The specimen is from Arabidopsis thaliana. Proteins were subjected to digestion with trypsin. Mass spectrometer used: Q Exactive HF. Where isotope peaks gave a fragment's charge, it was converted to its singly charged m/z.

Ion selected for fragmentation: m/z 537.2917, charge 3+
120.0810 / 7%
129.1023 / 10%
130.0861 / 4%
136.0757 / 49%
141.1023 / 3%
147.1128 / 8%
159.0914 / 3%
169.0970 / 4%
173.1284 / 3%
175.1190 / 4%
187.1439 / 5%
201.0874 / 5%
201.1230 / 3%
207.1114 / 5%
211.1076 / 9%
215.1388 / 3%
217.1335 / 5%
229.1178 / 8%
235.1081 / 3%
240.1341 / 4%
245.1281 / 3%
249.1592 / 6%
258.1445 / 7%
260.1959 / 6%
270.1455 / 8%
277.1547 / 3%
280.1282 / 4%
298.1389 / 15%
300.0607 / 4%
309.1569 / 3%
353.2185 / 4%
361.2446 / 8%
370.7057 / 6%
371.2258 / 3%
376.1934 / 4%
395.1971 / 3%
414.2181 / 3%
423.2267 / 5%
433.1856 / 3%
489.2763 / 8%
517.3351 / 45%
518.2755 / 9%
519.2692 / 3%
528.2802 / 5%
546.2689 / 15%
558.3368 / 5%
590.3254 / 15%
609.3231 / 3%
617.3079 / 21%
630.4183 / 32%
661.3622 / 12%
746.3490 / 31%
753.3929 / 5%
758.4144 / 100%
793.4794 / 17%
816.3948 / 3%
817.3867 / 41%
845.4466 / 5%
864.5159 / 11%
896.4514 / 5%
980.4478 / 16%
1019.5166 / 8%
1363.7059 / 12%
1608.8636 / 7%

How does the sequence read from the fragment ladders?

Given a precursor m/z of 537.2917 and a charge of 3+, the neutral mass equals 1608.853 Da.

y series | from C-terminus | start H2O + H+ (19.018):
y1 147.1128: +128.0950 = K
y2 260.1959: +113.0831 = L/I
y3 361.2446: +101.0487 = T
y(n) 517.3351: +156.0905 = a mass that would fit R, or G + V
y(n) 630.4183: +113.0832 = L/I
y(n) 793.4794: +163.0611 = Y
y(n) 864.5159: +71.0365 = A
Interval from the last y ion to the full peptide (MH+): 745.34 = a gap, not read here

b series, reading in from the N-terminus, initial value a proton (1.007):
b(n) 433.1856: +432.1783 = a gap, not read here
b(n) 546.2689: +113.0833 = L/I
b(n) 617.3079: +71.0390 = A
b(n) 746.3490: +129.0411 = E
b(n) 817.3867: +71.0377 = A
b(n) 980.4478: +163.0611 = Y

Reading, N- to C-terminus: [432.1783]LAEAYL[156.0905]TLK (unresolved stretches are given as masses). Leu and Ile weigh the same, so both are written L.

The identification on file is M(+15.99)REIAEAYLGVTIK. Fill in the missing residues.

Gap 432.1783 -> M(+15.99)RE (432.179)
Gap 156.0905 -> GV (156.090)
Calculated mass 1608.855 Da; observed 1608.853 Da.

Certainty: secure, 99%
Assignments:
129.1023  y1-H2O
130.0861  y1-NH3
136.0757  Y immonium
147.1128  y1
173.1284  VT-CO internal
187.1439  TI-CO internal
201.0874  AE internal
201.1230  VT internal
207.1114  AY-CO internal
215.1388  TI internal
235.1081  AY internal
240.1341  GVT-H2O internal
249.1592  YL-CO internal
258.1445  GVT internal
260.1959  y2
277.1547  YL internal
309.1569  b5^2
361.2446  y3
371.2258  LGVT internal
433.1856  b3
517.3351  y5
518.2755  a4
546.2689  b4
617.3079  b5
630.4183  y6
746.3490  b6
753.3929  b7-CH4SO
793.4794  y7
817.3867  b7
864.5159  y8
980.4478  b8